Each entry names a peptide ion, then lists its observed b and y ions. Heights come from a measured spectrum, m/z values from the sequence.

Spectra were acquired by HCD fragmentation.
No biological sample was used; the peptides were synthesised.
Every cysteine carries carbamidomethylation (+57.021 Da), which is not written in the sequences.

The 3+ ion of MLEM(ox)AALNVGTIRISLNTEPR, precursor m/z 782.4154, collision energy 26
175.119  12 [y1]
245.132  34 [b2]
272.172  31 [y2]
374.174  21 [b3]
521.210  7 [b4]
592.247  12 [b5]
650.373  13 [y11^2]
678.883  44 [y12^2]
728.418  19 [y13^2]
785.439  63 [y14^2]
841.981  91 [y15^2]
877.500  100 [y16^2]
913.018  90 [y17^2]
986.536  60 [y18^2]
1051.057  56 [y19^2]
1107.599  11 [y20^2]

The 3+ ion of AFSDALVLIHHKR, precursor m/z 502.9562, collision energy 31
175.119  9 [y1]
219.113  17 [b2]
289.169  4 [y4^2]
303.214  5 [y2]
306.145  2 [b3]
345.712  2 [y5^2]
402.254  9 [y6^2]
421.172  1 [b4]
440.273  13 [y3]
451.788  15 [y7^2]
508.330  14 [y8^2]
543.848  21 [y9^2]
577.332  29 [y4]
601.362  18 [y10^2]
644.878  100 [y11^2]
690.416  22 [y5]
718.412  8 [y12^2]
803.500  34 [y6]
902.568  17 [y7]
1015.652  3 [y8]
1086.689  1 [y9]

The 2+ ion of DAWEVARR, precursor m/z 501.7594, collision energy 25
175.119  21 [y1]
251.166  8 [y4^2]
373.151  7 [b3]
402.257  2 [y3]
408.727  9 [y6^2]
444.246  100 [y7^2]
630.368  2 [y5]
828.400  16 [b7]

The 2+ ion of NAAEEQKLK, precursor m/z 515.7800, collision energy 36
147.113  33 [y1]
186.087  65 [b2]
257.124  25 [b3]
260.197  20 [y2]
388.292  20 [y3]
423.240  18 [y7^2]
458.759  15 [y8^2]
516.350  5 [y4]
645.393  28 [y5]
774.436  62 [y6]
845.473  100 [y7]
916.510  21 [y8]

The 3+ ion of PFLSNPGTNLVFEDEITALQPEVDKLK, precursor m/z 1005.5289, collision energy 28
147.113  5 [y1]
245.128  62 [b2]
260.197  7 [y2]
358.213  36 [b3]
388.292  12 [y3]
414.745  4 [y7^2]
445.245  18 [b4]
503.319  9 [y4]
559.287  49 [b5]
602.387  6 [y5]
621.359  15 [y11^2]
656.340  4 [b6]
814.409  8 [b8]
828.483  89 [y7]
864.457  6 [y15^2]
928.452  11 [b9]
956.541  31 [y8]
987.525  11 [y17^2]
1041.536  18 [b10]
1069.625  28 [y9]
1140.605  56 [b11]
1180.123  9 [y21^2]
1228.650  100 [y22^2]
1241.710  43 [y11]
1285.671  18 [y23^2]
1287.673  9 [b12]
1329.187  22 [y24^2]
1385.729  18 [y25^2]
1416.716  10 [b13]
1660.785  8 [b15]
1727.906  6 [y15]
1874.975  5 [y16]

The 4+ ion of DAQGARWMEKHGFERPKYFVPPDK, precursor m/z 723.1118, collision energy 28
147.113  64 [y1]
187.071  21 [b2]
315.130  7 [b3]
359.193  19 [y3]
372.151  7 [b4]
456.245  84 [y4]
572.967  100 [y14^3]
600.618  10 [b15^3]
615.665  27 [y15^3]
655.807  10 [b11^2]
702.359  17 [y17^3]
702.382  17 [y6]
779.044  11 [b19^3]
790.417  73 [y13^2]
812.067  83 [b20^3]
844.418  21 [b21^3]
858.946  46 [y14^2]
859.106  30 [y21^3]
901.792  15 [y22^3]
915.111  34 [b23^3]
916.409  11 [b8]
1045.452  20 [b9]
1173.547  30 [b10]
1217.597  20 [b20^2]

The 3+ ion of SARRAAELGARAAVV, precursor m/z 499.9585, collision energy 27
118.086  51 [y1]
217.155  16 [y2]
236.143  18 [b4^2]
271.662  10 [b5^2]
307.180  15 [b6^2]
371.701  100 [b7^2]
428.243  28 [b8^2]
515.330  9 [y5]
586.367  12 [y6]
643.389  63 [y7]
690.895  13 [b14^2]
756.473  45 [y8]